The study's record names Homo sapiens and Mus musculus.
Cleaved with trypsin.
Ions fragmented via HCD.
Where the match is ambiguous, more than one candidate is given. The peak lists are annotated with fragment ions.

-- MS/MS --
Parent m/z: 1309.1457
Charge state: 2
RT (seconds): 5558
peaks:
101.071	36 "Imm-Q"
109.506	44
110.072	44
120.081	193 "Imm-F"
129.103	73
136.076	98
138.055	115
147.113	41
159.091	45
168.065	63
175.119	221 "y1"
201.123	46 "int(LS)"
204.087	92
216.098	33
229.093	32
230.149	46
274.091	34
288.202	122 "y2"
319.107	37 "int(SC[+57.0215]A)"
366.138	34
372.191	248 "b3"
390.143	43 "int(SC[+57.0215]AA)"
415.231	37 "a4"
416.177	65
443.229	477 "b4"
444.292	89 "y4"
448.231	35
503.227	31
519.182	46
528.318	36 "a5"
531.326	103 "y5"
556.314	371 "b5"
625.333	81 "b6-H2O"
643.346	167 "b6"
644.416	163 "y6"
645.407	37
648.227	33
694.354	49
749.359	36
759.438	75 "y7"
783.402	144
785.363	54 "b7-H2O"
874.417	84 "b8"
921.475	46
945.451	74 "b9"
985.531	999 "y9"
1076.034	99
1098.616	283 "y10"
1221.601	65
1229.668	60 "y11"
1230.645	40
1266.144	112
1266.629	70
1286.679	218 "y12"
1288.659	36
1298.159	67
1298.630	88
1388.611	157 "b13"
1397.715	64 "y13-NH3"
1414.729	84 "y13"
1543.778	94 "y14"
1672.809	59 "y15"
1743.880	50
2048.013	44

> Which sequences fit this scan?
[-17.0265]-QLFALSC[+57.0215]AAEEQGMLPEDLSGVIR
Reliability: probable, 90%